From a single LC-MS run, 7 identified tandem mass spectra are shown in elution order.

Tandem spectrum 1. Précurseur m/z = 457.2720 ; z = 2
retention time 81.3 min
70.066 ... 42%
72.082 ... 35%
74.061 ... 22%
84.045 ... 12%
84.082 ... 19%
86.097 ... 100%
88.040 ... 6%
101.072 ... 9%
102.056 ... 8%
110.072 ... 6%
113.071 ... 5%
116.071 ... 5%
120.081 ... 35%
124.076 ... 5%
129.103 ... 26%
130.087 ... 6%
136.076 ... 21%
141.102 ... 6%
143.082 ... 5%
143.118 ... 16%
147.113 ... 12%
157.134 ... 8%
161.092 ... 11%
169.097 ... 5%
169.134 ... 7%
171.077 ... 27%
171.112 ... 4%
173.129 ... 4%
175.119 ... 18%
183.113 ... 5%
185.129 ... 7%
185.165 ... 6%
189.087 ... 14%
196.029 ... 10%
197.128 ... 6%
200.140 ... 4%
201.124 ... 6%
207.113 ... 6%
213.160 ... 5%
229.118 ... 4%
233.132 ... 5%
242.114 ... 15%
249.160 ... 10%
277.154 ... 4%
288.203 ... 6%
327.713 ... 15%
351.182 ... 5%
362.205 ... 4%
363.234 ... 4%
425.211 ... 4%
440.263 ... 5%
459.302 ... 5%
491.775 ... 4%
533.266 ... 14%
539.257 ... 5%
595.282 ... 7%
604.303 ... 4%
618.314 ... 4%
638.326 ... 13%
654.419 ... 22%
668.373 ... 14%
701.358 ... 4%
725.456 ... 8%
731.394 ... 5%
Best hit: TSAPVPTIK, probability 85%; or other, probability 15%
Chemical formula: C41H72N10O13
Theoretical neutral mass: 912.5280 Da
Backbone bonds with an ion: 3 of 8
Marked peaks:
Imm-P	70.066
Imm-V	72.082
a1	74.061
Imm-K-NH3	84.082
Imm-L/I	86.097
y1-H2O	129.103
y1-NH3	130.087
int. AP-CO	141.102
y1	147.113
a2	161.092
int. AP	169.097
int. PV-CO	169.134
b2-H2O	171.077
b2	189.087
int. PV	197.128
b3-H2O	242.114
y6++	327.713
y7++	363.234
y6	654.419
y7	725.456

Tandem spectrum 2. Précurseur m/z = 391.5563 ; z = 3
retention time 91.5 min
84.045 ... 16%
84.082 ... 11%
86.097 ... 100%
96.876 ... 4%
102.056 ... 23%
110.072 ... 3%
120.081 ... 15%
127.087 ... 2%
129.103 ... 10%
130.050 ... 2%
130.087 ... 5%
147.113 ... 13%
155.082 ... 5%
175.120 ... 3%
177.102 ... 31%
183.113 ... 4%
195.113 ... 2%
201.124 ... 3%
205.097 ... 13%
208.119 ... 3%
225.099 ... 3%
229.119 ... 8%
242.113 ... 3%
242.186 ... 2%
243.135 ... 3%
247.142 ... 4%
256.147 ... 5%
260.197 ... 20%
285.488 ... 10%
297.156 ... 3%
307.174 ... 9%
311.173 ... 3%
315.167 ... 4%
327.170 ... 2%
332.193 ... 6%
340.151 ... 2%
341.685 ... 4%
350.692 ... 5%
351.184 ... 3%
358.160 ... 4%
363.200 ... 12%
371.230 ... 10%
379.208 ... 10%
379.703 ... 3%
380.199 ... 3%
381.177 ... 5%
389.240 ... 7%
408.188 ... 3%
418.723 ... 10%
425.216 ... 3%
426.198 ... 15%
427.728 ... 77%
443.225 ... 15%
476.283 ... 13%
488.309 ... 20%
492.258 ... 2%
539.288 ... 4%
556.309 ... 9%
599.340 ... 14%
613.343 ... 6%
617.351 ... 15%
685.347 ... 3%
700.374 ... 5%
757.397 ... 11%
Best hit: KADQLEVELK, probability 99%
Chemical formula: C51H89N13O18
Theoretical neutral mass: 1171.6449 Da
Backbone bonds with an ion: 7 of 9
Marked peaks:
Imm-E-H2O	84.045
Imm-K-NH3	84.082
Imm-L/I	86.097
Imm-E	102.056
y1-H2O	129.103
y1-NH3	130.087
y1	147.113
b2-NH3	183.113
int. EV-CO	201.124
int. EV	229.119
y2-H2O	242.186
int. LE	243.135
y2	260.197
b3-H2O	297.156
b3	315.167
int. EVE-H2O	340.151
int. EVE	358.160
y3-H2O	371.230
y3	389.240
b4-H2O	425.216
b4-NH3	426.198
b4	443.225
y4	488.309
b5-NH3	539.288
b5	556.309
y5-H2O	599.340
y5	617.351
b6	685.347
Looks chimeric with: GFIPGSHISTR (3+, m/z 391.21): y1 175.120, b2 205.097, y3 363.200, y4 476.283, y5 613.343, y6 700.374, y7 757.397

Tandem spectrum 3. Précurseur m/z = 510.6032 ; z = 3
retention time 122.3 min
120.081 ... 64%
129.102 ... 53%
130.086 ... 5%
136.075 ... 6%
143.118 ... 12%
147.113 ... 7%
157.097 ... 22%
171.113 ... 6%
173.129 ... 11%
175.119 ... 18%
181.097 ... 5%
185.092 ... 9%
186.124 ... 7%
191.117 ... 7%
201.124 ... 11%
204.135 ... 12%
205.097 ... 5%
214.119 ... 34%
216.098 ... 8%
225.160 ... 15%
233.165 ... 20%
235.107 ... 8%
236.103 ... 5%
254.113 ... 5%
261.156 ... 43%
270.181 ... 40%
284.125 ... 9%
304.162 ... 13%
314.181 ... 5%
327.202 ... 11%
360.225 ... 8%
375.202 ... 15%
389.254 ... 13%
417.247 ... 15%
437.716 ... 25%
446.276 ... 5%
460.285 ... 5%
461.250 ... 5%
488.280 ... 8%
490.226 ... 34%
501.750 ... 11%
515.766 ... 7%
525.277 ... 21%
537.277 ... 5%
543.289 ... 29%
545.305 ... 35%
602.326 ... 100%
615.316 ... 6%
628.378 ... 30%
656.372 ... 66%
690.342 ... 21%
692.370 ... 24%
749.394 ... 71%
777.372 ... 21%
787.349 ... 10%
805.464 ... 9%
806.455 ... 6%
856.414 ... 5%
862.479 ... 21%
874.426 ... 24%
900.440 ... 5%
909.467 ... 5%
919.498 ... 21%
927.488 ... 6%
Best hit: RGELSLPSSIGEER, probability 99%
Chemical formula: C63H108N20O24
Theoretical neutral mass: 1528.7845 Da
Backbone bonds with an ion: 8 of 13
Marked peaks:
y1	175.119
y2	304.162
y8++	437.716
y4	490.226
b5-H2O	525.277
b5	543.289
a6	628.378
b6	656.372
y6	690.342
y7	777.372
y8-H2O	856.414
y8	874.426
b9	927.488

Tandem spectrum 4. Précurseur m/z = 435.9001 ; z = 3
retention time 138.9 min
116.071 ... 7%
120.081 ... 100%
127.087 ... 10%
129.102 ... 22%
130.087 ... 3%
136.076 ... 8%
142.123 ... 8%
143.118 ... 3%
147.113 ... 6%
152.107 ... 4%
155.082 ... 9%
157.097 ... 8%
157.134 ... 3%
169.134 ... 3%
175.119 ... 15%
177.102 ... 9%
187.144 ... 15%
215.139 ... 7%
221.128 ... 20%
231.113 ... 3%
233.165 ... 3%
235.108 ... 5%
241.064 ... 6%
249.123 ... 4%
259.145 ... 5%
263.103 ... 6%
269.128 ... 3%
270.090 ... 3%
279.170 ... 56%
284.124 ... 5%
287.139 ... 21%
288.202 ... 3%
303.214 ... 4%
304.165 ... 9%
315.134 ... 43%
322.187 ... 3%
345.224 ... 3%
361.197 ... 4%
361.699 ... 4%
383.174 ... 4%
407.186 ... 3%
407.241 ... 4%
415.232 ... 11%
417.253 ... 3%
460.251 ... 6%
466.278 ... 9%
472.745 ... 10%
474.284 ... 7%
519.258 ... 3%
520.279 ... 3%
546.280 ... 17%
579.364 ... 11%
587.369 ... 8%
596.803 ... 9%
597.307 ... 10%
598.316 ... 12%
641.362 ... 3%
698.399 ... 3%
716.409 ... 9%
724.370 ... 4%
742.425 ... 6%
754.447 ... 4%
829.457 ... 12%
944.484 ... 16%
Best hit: LTFDSYLYKR, probability 99%
Chemical formula: C62H92N14O17
Theoretical neutral mass: 1304.6765 Da
Backbone bonds with an ion: 9 of 9
Marked peaks:
Imm-F	120.081
Imm-Y	136.076
y1	175.119
a2	187.144
b2	215.139
y2	303.214
y6++	415.232
y3	466.278
y7++	472.745
y8++	546.280
y4	579.364
y9++	596.803
y9++ iso1	597.307
y5	742.425
y6	829.457
y7	944.484

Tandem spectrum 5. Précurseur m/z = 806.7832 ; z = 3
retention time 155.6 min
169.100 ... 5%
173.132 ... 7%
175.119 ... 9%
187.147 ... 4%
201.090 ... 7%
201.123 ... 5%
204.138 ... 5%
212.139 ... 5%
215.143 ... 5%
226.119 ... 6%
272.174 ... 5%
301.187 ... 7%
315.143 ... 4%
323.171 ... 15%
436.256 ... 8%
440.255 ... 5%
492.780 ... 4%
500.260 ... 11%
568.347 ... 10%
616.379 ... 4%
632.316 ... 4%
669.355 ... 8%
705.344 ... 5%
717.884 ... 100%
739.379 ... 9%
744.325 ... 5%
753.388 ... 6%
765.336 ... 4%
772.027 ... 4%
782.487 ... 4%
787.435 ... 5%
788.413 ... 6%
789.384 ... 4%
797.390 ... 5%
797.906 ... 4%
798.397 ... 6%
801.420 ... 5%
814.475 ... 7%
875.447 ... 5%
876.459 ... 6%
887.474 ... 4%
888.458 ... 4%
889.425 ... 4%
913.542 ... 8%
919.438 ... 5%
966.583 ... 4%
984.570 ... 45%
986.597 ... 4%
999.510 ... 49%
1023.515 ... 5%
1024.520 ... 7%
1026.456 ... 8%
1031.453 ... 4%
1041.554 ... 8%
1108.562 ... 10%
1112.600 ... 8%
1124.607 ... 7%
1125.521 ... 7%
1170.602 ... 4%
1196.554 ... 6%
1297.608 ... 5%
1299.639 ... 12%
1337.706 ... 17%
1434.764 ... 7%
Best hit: TTTLKPTAVAPPQLPDQEELIR, probability 90%
Chemical formula: C107H180N28O35
Theoretical neutral mass: 2417.3166 Da
Backbone bonds with an ion: 8 of 21
Marked peaks:
y1	175.119
int. PQ	226.119
int. PPQ	323.171
int. PPQL	436.256
y8++	500.260
y11++	669.355
y12++	717.884
y13++	753.388
y6	787.435
b8	814.475
b9	913.542
b10	984.570
y8	999.510
y9	1112.600
y11	1337.706
y12	1434.764

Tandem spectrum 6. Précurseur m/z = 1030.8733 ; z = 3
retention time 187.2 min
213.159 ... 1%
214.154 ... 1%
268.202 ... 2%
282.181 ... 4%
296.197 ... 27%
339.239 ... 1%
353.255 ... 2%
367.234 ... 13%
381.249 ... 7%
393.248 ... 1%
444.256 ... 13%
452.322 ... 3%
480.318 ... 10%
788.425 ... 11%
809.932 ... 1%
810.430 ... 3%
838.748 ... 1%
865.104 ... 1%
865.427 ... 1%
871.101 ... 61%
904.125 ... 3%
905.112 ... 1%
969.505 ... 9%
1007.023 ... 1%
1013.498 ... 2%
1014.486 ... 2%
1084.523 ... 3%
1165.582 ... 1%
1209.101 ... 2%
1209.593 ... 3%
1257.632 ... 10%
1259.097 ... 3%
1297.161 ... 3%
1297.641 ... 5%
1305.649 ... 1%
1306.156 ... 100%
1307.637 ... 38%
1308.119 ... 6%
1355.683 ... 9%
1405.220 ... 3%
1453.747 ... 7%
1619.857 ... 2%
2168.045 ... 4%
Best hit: AIPVVPPSSTEALGWSFRPSPNLQDAPTR, probability 90%
Chemical formula: C139H216N38O42
Theoretical neutral mass: 3089.5934 Da
Backbone bonds with an ion: 9 of 28
Marked peaks:
b3	282.181
int. PVV	296.197
a4	353.255
b4	381.249
int. PVVP	393.248
y4	444.256
a5	452.322
b5	480.318
y27+++	969.505
y18++	1007.023
y21++	1165.582
y22++	1209.101
y22++ iso1	1209.593
y23++	1257.632
y24-H2O++	1297.161
y24-NH3++	1297.641
y24++	1306.156
y25++	1355.683
y26++	1405.220
y27++	1453.747

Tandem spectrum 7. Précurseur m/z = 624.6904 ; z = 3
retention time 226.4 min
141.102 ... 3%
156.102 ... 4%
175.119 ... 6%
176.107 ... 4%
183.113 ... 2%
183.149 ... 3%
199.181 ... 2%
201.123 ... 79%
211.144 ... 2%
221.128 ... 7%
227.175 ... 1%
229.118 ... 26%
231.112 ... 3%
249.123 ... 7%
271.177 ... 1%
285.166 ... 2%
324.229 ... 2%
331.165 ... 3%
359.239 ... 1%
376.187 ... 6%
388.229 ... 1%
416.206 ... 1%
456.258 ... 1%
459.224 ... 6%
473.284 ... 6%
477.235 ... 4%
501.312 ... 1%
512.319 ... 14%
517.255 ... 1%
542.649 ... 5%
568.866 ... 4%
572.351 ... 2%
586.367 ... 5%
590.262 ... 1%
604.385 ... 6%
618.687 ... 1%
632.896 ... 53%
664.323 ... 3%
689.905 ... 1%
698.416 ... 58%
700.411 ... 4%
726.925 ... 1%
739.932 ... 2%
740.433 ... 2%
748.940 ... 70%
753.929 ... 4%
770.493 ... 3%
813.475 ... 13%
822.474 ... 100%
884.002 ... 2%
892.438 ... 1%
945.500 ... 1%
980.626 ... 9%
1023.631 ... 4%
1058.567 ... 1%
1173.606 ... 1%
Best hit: DIFTMGARPIALLNALR, probability 99%
Chemical formula: C84H142N24O22S
Theoretical neutral mass: 1871.0451 Da
Backbone bonds with an ion: 13 of 16
Marked peaks:
y1	175.119
int. PI-CO	183.149
int. LL-CO	199.181
a2	201.123
int. PI	211.144
int. FT-CO	221.128
int. LL	227.175
b2	229.118
int. FT-H2O	231.112
int. FT	249.123
y2-NH3	271.177
int. GAR	285.166
y3	359.239
b3	376.187
int. MGAR	416.206
y4-NH3	456.258
b4-H2O	459.224
y4	473.284
b4	477.235
y10++	568.866
y5	586.367
b5-H2O	590.262
y11++	604.385
parent-H2O+++	618.687
y12++	632.896
y13-NH3++	689.905
y13++	698.416
y14-H2O++	739.932
y14-NH3++	740.433
y14++	748.940
y7	770.493
y15-H2O++	813.475
y15++	822.474
b8	892.438
y9	980.626
b11	1173.606

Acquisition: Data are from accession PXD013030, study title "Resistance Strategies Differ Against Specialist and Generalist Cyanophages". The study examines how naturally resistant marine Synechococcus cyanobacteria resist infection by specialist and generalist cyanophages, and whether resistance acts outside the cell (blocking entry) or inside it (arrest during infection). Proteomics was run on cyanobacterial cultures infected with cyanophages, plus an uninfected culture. The peptides result from digestion with trypsin. Instrument: Q Exactive (fragmentation by HCD).